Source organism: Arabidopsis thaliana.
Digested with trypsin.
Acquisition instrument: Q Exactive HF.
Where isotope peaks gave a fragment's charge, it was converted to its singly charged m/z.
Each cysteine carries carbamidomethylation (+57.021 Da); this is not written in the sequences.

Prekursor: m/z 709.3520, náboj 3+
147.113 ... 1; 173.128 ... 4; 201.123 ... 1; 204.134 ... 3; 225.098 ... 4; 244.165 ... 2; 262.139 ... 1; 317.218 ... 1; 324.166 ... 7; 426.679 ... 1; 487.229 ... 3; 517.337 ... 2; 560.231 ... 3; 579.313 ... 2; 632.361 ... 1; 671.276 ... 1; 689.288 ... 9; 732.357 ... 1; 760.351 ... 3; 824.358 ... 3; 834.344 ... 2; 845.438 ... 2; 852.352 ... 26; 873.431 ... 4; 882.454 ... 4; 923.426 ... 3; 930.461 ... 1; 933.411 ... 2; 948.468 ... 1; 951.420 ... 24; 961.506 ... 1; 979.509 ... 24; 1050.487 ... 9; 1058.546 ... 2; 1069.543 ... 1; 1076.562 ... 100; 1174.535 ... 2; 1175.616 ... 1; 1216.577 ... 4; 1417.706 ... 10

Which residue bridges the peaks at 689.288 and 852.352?
Difference 163.064, in line with tyrosine (Y) (residue mass 163.063).

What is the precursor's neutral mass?
The value is 2125.034 Da, the product of (m/z − 1.00728) and 3.

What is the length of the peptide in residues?
It has 19 residues.

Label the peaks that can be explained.
- 147.113: y1+
- 173.128: internal SL-CO
- 201.123: internal SL
- 204.134: y2+
- 225.098: b2+
- 317.218: y3+
- 324.166: b3+
- 426.679: b7++
- 487.229: b4+
- 517.337: y5+
- 560.231: internal PPSYD
- 579.313: y11-H2O++
- 632.361: y6+
- 671.276: b6-H2O+
- 689.288: b6+
- 824.358: a7+
- 834.344: b7-H2O+
- 852.352: b7+
- 882.454: y8+
- 923.426: a8+
- 933.411: b8-H2O+
- 951.420: b8+
- 961.506: y9-H2O+
- 979.509: y9+
- 1050.487: b9+
- 1058.546: y10-H2O+
- 1076.562: y10+

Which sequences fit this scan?
SHVYSDYVVPPSYDSLLGK
Posterior probability: 0.99

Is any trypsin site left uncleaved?
It has none.